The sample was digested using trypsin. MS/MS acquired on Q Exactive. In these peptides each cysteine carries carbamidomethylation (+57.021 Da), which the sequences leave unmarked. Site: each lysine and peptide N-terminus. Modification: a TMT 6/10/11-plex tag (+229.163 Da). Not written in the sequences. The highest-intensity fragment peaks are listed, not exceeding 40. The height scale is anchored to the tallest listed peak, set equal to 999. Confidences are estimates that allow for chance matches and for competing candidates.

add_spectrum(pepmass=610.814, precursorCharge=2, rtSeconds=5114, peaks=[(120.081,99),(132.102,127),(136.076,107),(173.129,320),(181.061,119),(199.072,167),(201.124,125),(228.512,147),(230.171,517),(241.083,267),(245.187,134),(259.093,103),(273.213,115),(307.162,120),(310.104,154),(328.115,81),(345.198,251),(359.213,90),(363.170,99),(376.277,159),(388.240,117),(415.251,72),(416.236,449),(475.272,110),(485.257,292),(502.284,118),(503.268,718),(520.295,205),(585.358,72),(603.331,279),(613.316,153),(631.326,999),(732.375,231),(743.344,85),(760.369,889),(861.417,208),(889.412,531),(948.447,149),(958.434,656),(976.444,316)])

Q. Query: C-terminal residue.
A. Leucine or isoleucine [L/I].

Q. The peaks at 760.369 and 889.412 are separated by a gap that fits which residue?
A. The gap comes to 129.043. The residue that fits is glutamate (E), residue mass 129.043.

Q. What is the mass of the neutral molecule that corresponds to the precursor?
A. The m/z less the proton mass (1.00728), all multiplied by 2, is 1219.613 Da.

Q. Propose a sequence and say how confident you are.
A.
1) DASQEESLI 99%

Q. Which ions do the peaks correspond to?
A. 132.102 = y1 | 173.129 = int SL-CO | 201.124 = int SL | 230.171 = whole tag | 241.083 = int EE-H2O | 245.187 = y2 | 259.093 = int EE | 345.198 = b1 | 388.240 = a2 | 416.236 = b2 | 475.272 = a3 | 485.257 = b3-H2O | 503.268 = b3 | 603.331 = a4 | 613.316 = b4-H2O | 631.326 = b4 | 732.375 = a5 | 743.344 = b5-NH3 | 760.369 = b5 | 861.417 = a6 | 889.412 = b6 | 948.447 = a7 | 958.434 = b7-H2O | 976.444 = b7

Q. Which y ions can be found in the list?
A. y1 and y2.

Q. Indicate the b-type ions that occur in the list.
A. b1, b2, b3, b4, b5, b6 and b7.

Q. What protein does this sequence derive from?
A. V-type proton ATPase subunit B (VMA2, P16140), residues 509 to 517.